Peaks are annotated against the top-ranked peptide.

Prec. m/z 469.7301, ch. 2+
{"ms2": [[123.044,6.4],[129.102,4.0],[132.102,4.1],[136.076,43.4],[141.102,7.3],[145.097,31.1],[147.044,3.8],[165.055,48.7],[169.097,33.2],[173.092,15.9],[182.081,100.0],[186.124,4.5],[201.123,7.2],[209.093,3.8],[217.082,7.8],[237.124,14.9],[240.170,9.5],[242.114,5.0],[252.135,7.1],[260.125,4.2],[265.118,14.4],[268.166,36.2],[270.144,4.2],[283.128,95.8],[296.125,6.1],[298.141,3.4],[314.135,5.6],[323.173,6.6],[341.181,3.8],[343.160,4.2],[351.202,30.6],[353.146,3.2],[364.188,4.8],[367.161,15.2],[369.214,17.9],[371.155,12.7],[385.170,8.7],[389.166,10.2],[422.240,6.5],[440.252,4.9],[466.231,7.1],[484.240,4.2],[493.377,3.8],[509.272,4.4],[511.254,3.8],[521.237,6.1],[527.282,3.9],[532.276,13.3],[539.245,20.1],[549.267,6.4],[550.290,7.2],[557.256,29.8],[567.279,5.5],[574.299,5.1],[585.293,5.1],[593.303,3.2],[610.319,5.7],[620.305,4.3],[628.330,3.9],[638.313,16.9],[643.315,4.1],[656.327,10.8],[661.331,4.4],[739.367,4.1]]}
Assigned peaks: 182.081: y1, 283.128: y2, 550.290: y5, 173.092: b2, 260.125: b3, 389.166: b4, 557.256: b6, 656.327: b7, 265.118: y2-H2O, 364.188: y3-H2O, 532.276: y5-H2O, 242.114: b3-H2O, 371.155: b4-H2O, 539.245: b6-H2O, 638.313: b7-H2O, 739.367: b8-H2O, 145.097: a2, 628.330: a7, 141.102: internal PA-CO, 169.097: internal PA, 201.123: internal VT, 217.082: internal SE, 268.166: internal PAV, 296.125: internal SEP-H2O, 298.141: internal EPA, 314.135: internal SEP, 369.214: internal PAVT, 385.170: internal ASEP, 136.076: Y immonium
Interpretation: TASEPAVTY
Confidence: 0.99
Modified residues: none
Calculated monoisotopic mass: 937.4393 Da
Precursor neutral mass: 937.446 Da
Order not shown by the fragments: T1-A2, P5-A6

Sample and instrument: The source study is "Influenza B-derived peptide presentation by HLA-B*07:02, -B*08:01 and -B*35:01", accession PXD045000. The sample was prepared from Homo sapiens. Experimental condition: strain: C1R.B*35:01; material: B-lymphoblastoid cells; genotype: transfected with HLA-B*35:01; treatment: uninfected; extract: HLA class I peptides immunopurified with W6/32 antibody; fraction: pool 9. No protease digestion was performed before the peptides were measured. Recorded on Q Exactive.